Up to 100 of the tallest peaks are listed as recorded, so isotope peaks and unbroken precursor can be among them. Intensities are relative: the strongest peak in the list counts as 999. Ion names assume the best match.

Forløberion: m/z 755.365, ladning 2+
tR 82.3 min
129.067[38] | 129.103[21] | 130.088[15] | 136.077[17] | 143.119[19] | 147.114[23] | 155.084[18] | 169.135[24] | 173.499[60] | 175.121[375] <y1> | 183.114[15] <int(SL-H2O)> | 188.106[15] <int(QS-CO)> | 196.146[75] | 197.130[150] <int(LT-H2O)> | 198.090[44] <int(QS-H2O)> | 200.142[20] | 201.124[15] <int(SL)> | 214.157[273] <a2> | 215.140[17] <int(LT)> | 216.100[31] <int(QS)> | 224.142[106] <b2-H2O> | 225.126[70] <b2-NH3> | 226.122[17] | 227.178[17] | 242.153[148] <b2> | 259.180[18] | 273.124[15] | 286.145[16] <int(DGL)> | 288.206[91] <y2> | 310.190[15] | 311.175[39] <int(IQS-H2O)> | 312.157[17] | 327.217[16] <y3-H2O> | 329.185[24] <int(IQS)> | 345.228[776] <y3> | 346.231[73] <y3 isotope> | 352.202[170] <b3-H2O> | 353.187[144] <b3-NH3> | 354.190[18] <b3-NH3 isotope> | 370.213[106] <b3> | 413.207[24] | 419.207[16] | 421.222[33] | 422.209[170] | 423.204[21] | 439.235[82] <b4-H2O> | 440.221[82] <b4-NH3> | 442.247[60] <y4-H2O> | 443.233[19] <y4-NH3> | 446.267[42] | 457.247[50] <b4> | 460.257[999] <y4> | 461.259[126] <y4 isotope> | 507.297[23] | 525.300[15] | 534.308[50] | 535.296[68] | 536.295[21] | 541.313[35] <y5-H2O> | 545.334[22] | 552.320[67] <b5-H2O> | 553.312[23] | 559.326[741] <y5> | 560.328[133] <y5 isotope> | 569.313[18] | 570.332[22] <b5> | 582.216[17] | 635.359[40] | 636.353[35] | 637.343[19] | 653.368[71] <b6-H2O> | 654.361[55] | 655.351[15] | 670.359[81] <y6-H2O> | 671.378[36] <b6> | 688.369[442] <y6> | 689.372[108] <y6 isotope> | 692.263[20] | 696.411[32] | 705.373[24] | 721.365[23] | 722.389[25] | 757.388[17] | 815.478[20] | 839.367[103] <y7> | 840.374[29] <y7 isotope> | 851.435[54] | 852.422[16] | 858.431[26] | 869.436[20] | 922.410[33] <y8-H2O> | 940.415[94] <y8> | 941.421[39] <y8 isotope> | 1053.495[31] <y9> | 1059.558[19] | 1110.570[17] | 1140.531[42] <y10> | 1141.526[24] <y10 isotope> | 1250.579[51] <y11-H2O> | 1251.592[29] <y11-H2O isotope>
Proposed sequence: QIQSLTC[+47.9847]EVDGLR (confidence 0.90)
Theoretical neutral mass: 1508.7141 Da; Share of listed intensity explained: 81%; Bond coverage: 11 of 12; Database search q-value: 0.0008; Residues the ladder does not order: Q1-I2

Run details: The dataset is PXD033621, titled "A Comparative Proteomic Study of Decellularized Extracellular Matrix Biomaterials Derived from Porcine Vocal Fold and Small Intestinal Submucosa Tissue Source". The sample material stems from Sus scrofa. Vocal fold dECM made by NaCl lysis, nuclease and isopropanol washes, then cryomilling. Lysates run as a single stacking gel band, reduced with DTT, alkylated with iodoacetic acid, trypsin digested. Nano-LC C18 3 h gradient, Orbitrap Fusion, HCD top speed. Sample details: material: small intestinal submucosa; treatment: decellularized (commercial). Peptides were generated by digestion with trypsin. The instrument used was Orbitrap Fusion.